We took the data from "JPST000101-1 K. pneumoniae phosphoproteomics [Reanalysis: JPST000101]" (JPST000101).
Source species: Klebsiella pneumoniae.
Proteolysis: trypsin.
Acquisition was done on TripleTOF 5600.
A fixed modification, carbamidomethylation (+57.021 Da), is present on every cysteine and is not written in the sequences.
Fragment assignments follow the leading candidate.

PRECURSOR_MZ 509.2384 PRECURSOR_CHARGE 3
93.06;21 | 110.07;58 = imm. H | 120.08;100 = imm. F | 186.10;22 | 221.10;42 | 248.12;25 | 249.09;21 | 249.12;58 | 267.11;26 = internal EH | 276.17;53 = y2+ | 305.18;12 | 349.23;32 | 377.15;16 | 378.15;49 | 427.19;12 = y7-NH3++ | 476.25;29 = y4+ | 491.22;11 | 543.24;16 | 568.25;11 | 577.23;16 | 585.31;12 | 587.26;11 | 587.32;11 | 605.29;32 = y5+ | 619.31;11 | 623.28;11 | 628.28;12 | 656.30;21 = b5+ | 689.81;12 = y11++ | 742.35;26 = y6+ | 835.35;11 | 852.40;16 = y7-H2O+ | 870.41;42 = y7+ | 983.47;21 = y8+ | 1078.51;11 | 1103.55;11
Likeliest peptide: FEEHLQHEAETR
Match confidence: high
Lower-ranked matches: none close
Mods: none; Chemical formula: C65H96N20O23; Calculated monoisotopic mass: 1524.6957 Da; Precursor mass error: -1.5 ppm; Share of listed intensity explained: 50%; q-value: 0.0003; Neutral mass: 1524.693 Da; Order not shown by the fragments: E2-H4, A9-E10, T11-R12